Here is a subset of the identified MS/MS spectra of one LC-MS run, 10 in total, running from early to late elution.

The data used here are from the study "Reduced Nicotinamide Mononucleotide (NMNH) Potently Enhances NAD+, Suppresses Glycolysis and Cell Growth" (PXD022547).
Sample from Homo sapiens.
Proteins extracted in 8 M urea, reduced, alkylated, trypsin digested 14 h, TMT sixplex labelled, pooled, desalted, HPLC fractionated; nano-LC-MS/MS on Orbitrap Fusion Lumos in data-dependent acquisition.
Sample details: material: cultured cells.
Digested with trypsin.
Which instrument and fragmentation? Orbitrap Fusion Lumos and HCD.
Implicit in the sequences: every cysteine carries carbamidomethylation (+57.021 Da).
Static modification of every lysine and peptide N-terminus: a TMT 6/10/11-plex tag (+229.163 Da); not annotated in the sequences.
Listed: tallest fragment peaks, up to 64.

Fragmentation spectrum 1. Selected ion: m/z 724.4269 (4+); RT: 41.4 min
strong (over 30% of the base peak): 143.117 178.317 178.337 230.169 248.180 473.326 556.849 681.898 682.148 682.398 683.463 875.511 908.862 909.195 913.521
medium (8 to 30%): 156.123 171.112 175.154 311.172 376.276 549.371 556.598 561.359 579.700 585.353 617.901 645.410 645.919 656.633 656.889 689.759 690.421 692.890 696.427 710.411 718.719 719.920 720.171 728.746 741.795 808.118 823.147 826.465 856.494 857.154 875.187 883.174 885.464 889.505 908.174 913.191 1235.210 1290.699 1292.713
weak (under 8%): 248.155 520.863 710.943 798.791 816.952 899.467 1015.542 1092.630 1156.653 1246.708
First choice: GITGVEDKESWHGKPLPK
Confidence: 90%
Competing matches: n/a
Ions assigned: 230.169 (cleaved tag) | 376.276 (y1+) | 473.326 (y2+) | 520.863 (y5++) | 549.371 (y6++) | 617.901 (y7++) | 683.463 (y4+) | 710.943 (y8++) | 719.920 (parent-H2O++++) | 720.171 (parent-NH3++++) | 798.791 (y15+++) | 808.118 (b16+++) | 899.467 (b12++)

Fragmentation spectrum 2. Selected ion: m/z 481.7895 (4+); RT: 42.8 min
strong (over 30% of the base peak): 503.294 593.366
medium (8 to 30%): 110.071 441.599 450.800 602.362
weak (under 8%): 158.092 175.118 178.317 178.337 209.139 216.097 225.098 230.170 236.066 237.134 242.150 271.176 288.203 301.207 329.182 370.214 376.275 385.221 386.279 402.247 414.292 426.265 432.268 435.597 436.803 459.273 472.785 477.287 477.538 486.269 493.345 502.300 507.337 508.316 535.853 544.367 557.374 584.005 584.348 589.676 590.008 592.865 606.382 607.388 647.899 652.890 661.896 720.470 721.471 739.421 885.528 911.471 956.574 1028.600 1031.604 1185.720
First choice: AIKELGDHVTNLR
Confidence: 99%
Competing matches: n/a
Ions assigned: 110.071 (Imm-H) | 158.092 (y1-NH3+) | 175.118 (y1+) | 209.139 (int. HV-CO) | 216.097 (int. TN) | 230.170 (cleaved tag) | 237.134 (int. HV) | 271.176 (y2-NH3+) | 288.203 (y2+) | 301.207 (b1+) | 329.182 (int. TNL) | 370.214 (y6++) | 385.221 (y3-NH3+) | 386.279 (b3++) | 402.247 (y3+) | 414.292 (b2+) | 441.599 (b8+++) | 450.800 (b4++) | 477.287 (parent-H2O++++) | 477.538 (parent-NH3++++) | 486.269 (y4-NH3+) | 503.294 (y4+) | 507.337 (b5++) | 535.853 (b6++) | 584.348 (y5-H2O+) | 593.366 (b7++) | 602.362 (y5+) | 652.890 (b8-H2O++) | 661.896 (b8++) | 739.421 (y6+) | 911.471 (y8+) | 1185.720 (b7+)

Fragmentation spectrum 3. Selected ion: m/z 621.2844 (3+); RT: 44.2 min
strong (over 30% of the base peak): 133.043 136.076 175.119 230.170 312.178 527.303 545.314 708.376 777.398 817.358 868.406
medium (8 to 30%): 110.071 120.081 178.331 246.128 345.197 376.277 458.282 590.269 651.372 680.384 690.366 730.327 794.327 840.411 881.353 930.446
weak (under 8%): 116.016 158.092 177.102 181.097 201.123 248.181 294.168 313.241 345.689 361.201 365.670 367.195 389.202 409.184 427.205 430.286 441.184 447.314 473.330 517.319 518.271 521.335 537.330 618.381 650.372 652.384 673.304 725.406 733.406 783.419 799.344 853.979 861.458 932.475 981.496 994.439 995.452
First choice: DLSYCLSGM(+15.99)YDHR
Confidence: 99%
Competing matches: n/a
Ions assigned: 110.071 (Imm-H) | 133.043 (Imm-C(cam)) | 136.076 (Imm-Y) | 158.092 (y1-NH3+) | 175.119 (y1+) | 201.123 (int. LS) | 230.170 (cleaved tag) | 294.168 (y2-H2O+) | 312.178 (y2+) | 345.197 (b1+) | 409.184 (y7-CH4SO++) | 427.205 (y3+) | 430.286 (a2+) | 441.184 (y7++) | 458.282 (b2+) | 517.319 (a3+) | 527.303 (b3-H2O+) | 545.314 (b3+) | 590.269 (y4+) | 673.304 (y5-CH4SO+) | 680.384 (a4+) | 690.366 (b4-H2O+) | 708.376 (b4+) | 730.327 (y6-CH4SO+) | 794.327 (y6+) | 817.358 (y7-CH4SO+) | 840.411 (a5+) | 868.406 (b5+) | 881.353 (y7+) | 930.446 (y8-CH4SO+) | 981.496 (b6+) | 994.439 (y8+)

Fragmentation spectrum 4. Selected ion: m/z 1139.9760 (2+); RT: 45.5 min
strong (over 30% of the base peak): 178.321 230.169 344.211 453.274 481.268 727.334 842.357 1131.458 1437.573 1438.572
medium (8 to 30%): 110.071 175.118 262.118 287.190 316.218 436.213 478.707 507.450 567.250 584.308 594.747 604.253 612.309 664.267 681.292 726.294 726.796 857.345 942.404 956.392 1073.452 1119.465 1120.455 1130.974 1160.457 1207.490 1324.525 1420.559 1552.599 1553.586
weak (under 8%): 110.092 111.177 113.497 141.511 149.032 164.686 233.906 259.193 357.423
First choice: GGHMDDGGYSMNFNMSSSR
Confidence: 99%
Competing matches: n/a
Ions assigned: 110.071 (Imm-H) | 175.118 (y1+) | 230.169 (cleaved tag) | 259.193 (a1+) | 262.118 (int. NF) | 287.190 (b1+) | 316.218 (a2+) | 344.211 (b2+) | 436.213 (y4+) | 453.274 (a3+) | 481.268 (b3+) | 567.250 (y5+) | 594.747 (b10-H2O++) | 612.309 (b4+) | 664.267 (y6-NH3+) | 681.292 (y6+) | 726.294 (b12++) | 726.796 (b12++ 13C) | 727.334 (b5+) | 842.357 (b6+) | 942.404 (y8+) | 956.392 (b8+) | 1073.452 (y9+) | 1119.465 (b9+) | 1130.974 (parent-H2O++) | 1131.458 (parent-NH3++) | 1420.559 (y13-NH3+) | 1437.573 (y13+) | 1438.572 (y13+ 13C) | 1552.599 (y14+)

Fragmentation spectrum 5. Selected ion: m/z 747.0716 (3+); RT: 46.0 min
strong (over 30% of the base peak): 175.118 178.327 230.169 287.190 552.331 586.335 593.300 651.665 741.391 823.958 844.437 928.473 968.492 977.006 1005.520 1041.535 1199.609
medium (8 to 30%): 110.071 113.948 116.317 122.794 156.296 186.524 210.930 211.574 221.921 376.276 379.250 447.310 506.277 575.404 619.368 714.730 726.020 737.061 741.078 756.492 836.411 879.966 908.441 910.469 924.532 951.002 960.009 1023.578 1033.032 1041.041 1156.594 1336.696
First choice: GPPAPSSSLPIRQEPSSFR
Confidence: 90%
Competing matches: n/a
Ions assigned: 175.118 (y1+) | 230.169 (cleaved tag) | 287.190 (b1+) | 552.331 (b4+) | 593.300 (y5+) | 741.078 (parent-H2O+++) | 741.391 (parent-NH3+++) | 823.958 (b14++) | 844.437 (y15++) | 879.966 (y16++) | 910.469 (b8+) | 928.473 (y17++) | 951.002 (b17-NH3++) | 968.492 (y18-NH3++) | 977.006 (y18++) | 1023.578 (b9+) | 1033.032 (b18++) | 1199.609 (y10-NH3+)

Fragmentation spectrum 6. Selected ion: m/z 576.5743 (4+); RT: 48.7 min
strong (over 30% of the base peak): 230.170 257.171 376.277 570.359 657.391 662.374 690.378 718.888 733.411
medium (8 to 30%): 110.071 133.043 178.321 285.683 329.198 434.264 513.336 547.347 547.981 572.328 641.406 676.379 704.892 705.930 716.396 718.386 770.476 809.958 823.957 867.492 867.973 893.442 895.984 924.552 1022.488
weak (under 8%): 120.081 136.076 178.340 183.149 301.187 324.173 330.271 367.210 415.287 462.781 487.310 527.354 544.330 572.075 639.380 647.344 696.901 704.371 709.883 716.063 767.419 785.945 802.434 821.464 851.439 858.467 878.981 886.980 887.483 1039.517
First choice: GFLDACEKGPLSGHK
Confidence: 99%
Competing matches: n/a
Ions assigned: 110.071 (Imm-H) | 120.081 (Imm-F) | 133.043 (Imm-C(cam)) | 230.170 (cleaved tag) | 257.171 (y2++) | 285.683 (y3++) | 329.198 (y4++) | 376.277 (y1+) | 415.287 (int. KG) | 434.264 (b2+) | 462.781 (y7++) | 487.310 (int. EK) | 513.336 (y2+) | 544.330 (int. EKG) | 547.347 (b3+) | 547.981 (y11+++) | 570.359 (y3+) | 572.075 (parent-H2O++++) | 572.328 (parent-H2O++++ 13C) | 639.380 (y4-H2O+) | 641.406 (y8++) | 647.344 (int. CEK) | 657.391 (y4+) | 662.374 (b4+) | 690.378 (b8++) | 705.930 (y9++) | 709.883 (b9-H2O++) | 718.888 (b9++) | 733.411 (b5+) | 767.419 (b10++) | 770.476 (y5+) | 785.945 (y10++) | 821.464 (y11++) | 823.957 (b11++) | 858.467 (b12-H2O++) | 878.981 (y12++) | 886.980 (b13-H2O++) | 887.483 (b13-H2O++ 13C) | 893.442 (b6+) | 895.984 (b13++) | 924.552 (y7+) | 1022.488 (b7+)

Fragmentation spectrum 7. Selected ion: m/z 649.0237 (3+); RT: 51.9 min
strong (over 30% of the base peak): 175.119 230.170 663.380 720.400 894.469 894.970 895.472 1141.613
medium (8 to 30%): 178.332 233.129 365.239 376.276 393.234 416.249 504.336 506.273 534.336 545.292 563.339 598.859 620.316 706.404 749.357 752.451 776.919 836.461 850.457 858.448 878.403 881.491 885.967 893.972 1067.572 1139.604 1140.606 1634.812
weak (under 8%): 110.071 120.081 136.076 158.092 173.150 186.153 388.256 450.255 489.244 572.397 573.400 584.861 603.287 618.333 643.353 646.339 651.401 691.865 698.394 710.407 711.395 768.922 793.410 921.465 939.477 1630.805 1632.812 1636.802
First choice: YGLFKEENPYAR
Confidence: 99%
Competing matches: n/a
Ions assigned: 120.081 (Imm-F) | 136.076 (Imm-Y) | 158.092 (y1-NH3+) | 175.119 (y1+) | 230.170 (cleaved tag) | 365.239 (a1+) | 393.234 (b1+) | 450.255 (b2+) | 489.244 (y4-NH3+) | 506.273 (y4+) | 534.336 (b5++) | 563.339 (b3+) | 598.859 (b6++) | 603.287 (y5-NH3+) | 618.333 (y8++) | 620.316 (y5+) | 643.353 (parent-NH3+++) | 663.380 (b7++) | 691.865 (y9++) | 710.407 (b4+) | 711.395 (b8-H2O++) | 720.400 (b8++) | 749.357 (y6+) | 768.922 (b9++) | 776.919 (y11++) | 850.457 (b10++) | 878.403 (y7+)

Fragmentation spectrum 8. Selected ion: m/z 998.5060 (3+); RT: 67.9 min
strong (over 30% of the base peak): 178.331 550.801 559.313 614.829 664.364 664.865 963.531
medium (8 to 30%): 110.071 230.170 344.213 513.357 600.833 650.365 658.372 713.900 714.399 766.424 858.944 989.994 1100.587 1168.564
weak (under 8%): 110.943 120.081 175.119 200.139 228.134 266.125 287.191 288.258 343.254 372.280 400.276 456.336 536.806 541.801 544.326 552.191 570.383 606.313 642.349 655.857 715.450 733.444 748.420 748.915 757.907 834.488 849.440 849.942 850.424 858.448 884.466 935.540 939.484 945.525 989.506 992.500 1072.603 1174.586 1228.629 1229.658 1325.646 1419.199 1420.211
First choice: NLSNPEMTSGSDKINYTYMLTR
Confidence: 90%
Competing matches: n/a
Ions assigned: 175.119 (y1+) | 230.170 (cleaved tag) | 344.213 (b1+) | 544.326 (b3+) | 658.372 (b4+) | 757.907 (y10-NH3++) | 766.424 (y10++) | 858.448 (y12-H2O++) | 858.944 (y12-NH3++) | 884.466 (b6+) | 939.484 (y14++) | 989.994 (y15++) | 992.500 (parent-H2O+++) | 1168.564 (y18++) | 1174.586 (y9+) | 1228.629 (b18-H2O++) | 1325.646 (y21++)

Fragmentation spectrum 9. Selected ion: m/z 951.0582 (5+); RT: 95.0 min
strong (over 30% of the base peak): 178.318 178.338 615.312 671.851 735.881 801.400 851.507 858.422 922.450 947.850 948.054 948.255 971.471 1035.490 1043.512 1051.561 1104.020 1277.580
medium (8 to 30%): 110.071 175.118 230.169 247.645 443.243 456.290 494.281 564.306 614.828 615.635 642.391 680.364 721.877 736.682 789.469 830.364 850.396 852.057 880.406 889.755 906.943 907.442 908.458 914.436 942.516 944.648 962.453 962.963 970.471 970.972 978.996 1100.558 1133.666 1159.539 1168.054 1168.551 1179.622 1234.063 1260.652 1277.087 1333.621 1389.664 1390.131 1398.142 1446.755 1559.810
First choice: CLRPEELTNQMNQIEISMQHEQLEESFQELVEDYRR
Confidence: 99%
Competing matches: n/a
Ions assigned: 110.071 (Imm-H) | 175.118 (y1+) | 230.169 (cleaved tag) | 247.645 (y3++) | 443.243 (b5++) | 494.281 (y3+) | 564.306 (b7++) | 614.828 (b8++) | 671.851 (b9++) | 735.881 (b10++) | 801.400 (b11++) | 850.396 (y13++) | 858.422 (b12++) | 906.943 (y14++) | 907.442 (y14++ 13C) | 922.450 (b13++) | 962.453 (y15-NH3++) | 962.963 (y15-NH3++ 13C) | 970.471 (b14-NH3++) | 970.972 (y15++) | 971.471 (y15++ 13C) | 978.996 (b14++) | 1035.490 (y16++) | 1043.512 (b15++) | 1104.020 (y17++) | 1159.539 (y18-NH3++) | 1168.054 (y18++) | 1168.551 (y18++ 13C) | 1277.087 (y20++) | 1277.580 (y20++ 13C) | 1333.621 (y21++) | 1398.142 (y22++)

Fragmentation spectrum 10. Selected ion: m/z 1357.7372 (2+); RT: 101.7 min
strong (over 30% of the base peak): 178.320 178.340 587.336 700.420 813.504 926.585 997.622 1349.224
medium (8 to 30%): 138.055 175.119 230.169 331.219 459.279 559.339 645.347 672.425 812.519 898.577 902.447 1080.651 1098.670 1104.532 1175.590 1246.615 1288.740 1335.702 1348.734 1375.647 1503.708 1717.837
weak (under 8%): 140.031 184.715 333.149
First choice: TQQLLLATLQEAATTQENVAWR
Confidence: 99%
Competing matches: n/a
Ions assigned: 175.119 (y1+) | 230.169 (cleaved tag) | 331.219 (b1+) | 459.279 (b2+) | 559.339 (a3+) | 587.336 (b3+) | 645.347 (y5+) | 672.425 (a4+) | 700.420 (b4+) | 813.504 (b5+) | 902.447 (y7+) | 926.585 (b6+) | 997.622 (b7+) | 1080.651 (b8-H2O+) | 1098.670 (b8+) | 1104.532 (y9+) | 1175.590 (y10+) | 1246.615 (y11+) | 1348.734 (parent-H2O++) | 1349.224 (parent-NH3++) | 1375.647 (y12+) | 1503.708 (y13+) | 1717.837 (y15+)